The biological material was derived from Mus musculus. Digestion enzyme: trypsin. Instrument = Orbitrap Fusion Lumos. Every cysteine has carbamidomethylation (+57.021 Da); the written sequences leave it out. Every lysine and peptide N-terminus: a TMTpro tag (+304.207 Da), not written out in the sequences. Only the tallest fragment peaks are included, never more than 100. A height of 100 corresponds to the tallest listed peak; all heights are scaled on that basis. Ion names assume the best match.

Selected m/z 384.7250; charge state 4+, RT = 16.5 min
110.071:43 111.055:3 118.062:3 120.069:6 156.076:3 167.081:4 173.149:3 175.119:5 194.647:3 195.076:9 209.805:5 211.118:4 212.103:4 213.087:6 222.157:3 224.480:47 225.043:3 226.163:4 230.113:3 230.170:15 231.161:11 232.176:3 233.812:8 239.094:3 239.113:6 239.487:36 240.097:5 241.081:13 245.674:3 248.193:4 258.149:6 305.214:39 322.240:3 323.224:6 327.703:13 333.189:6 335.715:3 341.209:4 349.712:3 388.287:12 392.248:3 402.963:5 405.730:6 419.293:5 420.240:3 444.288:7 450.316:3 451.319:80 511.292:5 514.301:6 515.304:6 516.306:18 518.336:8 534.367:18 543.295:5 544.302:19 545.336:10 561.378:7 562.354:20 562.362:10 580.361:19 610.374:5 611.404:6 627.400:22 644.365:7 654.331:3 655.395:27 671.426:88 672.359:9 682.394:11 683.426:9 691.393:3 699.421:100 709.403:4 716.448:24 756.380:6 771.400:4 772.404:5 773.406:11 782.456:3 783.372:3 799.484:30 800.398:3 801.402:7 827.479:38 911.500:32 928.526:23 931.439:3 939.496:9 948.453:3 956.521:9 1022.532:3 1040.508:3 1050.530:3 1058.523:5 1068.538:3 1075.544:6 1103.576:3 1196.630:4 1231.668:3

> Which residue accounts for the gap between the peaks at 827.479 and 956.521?
gap=129.042; residue=glutamate (E); residue mass=129.043

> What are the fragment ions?
y1 +K 451.319, y1^2+ 226.163, y2 +E 580.361, y3 +E 709.403, b1^2+ +R 231.161, b2 +T 562.362, b3 +H 699.421, b3^3+ 233.812, b4 +Q 827.479, b5 +E 956.521, y2-H2O 562.354, y3-H2O 691.393, b2-NH3 545.336, b3-NH3 682.394, b3-H2O^2+ 341.209, b4-NH3^2+ 405.730, b5-NH3 939.496, b6-NH3 1068.538, a2 534.367, a3 671.426, a4 799.484, a5 928.526, TH-CO internal 211.118, TH internal 239.113, immonium H 110.071, whole tag 305.214

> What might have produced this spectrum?
RTHQEEK [confident, 99%]